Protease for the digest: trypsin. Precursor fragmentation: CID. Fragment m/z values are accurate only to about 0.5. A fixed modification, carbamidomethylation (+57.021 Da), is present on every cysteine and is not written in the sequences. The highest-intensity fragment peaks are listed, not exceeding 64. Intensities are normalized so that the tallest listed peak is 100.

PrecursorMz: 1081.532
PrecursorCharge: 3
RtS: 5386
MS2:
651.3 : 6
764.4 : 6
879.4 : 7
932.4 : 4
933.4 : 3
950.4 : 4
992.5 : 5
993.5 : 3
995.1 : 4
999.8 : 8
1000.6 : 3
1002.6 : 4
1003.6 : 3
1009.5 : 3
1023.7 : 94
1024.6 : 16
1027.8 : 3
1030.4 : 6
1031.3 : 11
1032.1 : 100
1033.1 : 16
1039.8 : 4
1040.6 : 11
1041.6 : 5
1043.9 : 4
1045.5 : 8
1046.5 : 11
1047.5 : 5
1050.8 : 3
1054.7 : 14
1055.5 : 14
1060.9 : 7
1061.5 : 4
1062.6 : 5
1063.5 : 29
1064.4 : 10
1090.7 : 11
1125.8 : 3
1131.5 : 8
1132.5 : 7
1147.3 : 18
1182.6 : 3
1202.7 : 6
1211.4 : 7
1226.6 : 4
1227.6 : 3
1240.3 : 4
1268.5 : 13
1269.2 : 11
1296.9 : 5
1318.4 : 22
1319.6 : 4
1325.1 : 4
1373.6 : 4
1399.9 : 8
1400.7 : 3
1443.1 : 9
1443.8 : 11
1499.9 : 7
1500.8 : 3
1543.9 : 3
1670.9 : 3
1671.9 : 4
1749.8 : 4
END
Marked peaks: y6 = 651.3; y7 = 764.4; y9 = 992.5; y11 = 1226.6; y12 = 1373.6; y14 = 1543.9; y21++ = 1147.3; y23++ = 1268.5; y25++ = 1399.9; y26++ = 1443.1; y27++ = 1499.9; b8 = 950.4; b21++ = 1182.6; b22++ = 1240.3; b23++ = 1296.9; b24++ = 1325.1; b28+++ = 1023.7; y28-H2O+++ = 1032.1; b8-H2O = 932.4; b9-H2O or y10-H2O = 1045.5; b9-NH3 or y10-NH3 = 1046.5; y10 or b9 = 1063.5; y20++ or b19++ = 1090.7; y24++ or b12 = 1318.4; y9 iso1 = 993.5; y11 iso1 = 1227.6
Candidate: MLISYVDQLPTGDEHGLFYALDLGGTNFR
Match probability: 99%
Theoretical neutral mass: 3241.5754 Da; Intensity explained: 61%; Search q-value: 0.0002